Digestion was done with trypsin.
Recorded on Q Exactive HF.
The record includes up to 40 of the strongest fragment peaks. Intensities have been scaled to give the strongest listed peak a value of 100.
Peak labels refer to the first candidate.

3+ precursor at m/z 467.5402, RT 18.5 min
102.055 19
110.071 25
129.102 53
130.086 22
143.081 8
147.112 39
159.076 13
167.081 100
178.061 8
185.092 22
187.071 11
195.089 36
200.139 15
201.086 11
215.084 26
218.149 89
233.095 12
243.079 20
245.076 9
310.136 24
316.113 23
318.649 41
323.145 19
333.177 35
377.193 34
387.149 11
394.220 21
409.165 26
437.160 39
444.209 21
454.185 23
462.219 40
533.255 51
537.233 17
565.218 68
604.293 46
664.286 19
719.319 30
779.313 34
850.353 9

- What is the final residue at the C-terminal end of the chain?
  Lysine (K).

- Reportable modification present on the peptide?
  The answer is no.

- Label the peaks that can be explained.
  147.112  y1
218.149  y2
333.177  y3
462.219  y4
533.255  y5
604.293  y6
719.319  y7
129.102  y1-H2O
130.086  y1-NH3
200.139  y2-H2O
444.209  y4-H2O
243.079  b2-H2O
437.160  b4-H2O
565.218  b5-H2O
664.286  b6-H2O
779.313  b7-H2O
850.353  b8-H2O
102.055  a1
233.095  a2
143.081  int. AA
159.076  int. DA-CO
187.071  int. DA
195.089  int. GH
201.086  int. AE
245.076  int. ED
316.113  int. AED
323.145  int. GHQ
387.149  int. DAAE
454.185  int. MGHQ
110.071  imm. H

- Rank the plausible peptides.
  {"EMGHQVDAAEDAK": 0.99}

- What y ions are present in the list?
  y1, y2, y3, y4, y5, y6 and y7.

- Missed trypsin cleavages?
  No missed sites.

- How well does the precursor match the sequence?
  The computed m/z is 467.5419; the error is therefore -3.6 ppm.